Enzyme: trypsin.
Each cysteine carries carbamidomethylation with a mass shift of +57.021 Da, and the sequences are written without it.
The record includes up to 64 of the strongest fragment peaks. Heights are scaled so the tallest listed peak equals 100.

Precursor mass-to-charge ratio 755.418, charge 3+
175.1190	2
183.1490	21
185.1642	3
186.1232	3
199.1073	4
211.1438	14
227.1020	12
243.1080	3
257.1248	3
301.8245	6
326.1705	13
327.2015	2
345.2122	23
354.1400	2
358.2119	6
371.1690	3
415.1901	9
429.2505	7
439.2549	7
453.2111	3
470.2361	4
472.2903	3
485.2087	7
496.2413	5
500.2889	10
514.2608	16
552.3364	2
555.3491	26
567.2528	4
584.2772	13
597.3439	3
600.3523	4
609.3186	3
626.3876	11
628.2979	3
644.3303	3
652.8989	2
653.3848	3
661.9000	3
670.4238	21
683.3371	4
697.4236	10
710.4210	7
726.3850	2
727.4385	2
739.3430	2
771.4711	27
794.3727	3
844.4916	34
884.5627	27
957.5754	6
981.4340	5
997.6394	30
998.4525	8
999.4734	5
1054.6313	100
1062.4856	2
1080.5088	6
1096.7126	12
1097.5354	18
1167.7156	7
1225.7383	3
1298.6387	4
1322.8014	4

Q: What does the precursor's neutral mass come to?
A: First m/z − 1.00728, then × 3: 2263.232 Da.

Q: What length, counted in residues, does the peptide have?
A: Peptide length = 21 residues.

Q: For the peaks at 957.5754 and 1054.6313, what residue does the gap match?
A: The gap comes to 97.0559. The residue that fits is proline (P), residue mass 97.0528.

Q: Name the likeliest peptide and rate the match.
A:
- ASQQVNQQNVIPIFAAPLPTK 99%

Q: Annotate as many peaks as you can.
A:
- 1054.6313: y10
- 844.4916: y8
- 555.3491: y5
- 345.2122: y3
- 183.1490: int IP-CO
- 1097.5354: b10
- 514.2608: b5
- 211.1438: int IP
- 626.3876: y6
- 697.4236: y7
- 500.2889: int PIFAA
- 415.1901: b4
- 998.4525: b9
- 1167.7156: y11
- 485.2087: int NQQN
- 429.2505: int PIFA
- 358.2119: int PIF
- 957.5754: y9
- 1080.5088: b10-NH3
- 981.4340: b9-NH3
- 199.1073: int PT
- 470.2361: int QQVN
- 257.1248: int QQ
- 243.1080: int NQ
- 371.1690: int NQQ
- 628.2979: b6
- 327.2015: y3-H2O
- 739.3430: b7-NH3
Likely also present: TSPEVLLTPLTIAR (2+, m/z 755.95): y1 175.1190, y6 670.4238, y7 771.4711, y9 997.6394, y10 1096.7126, y12 1322.8014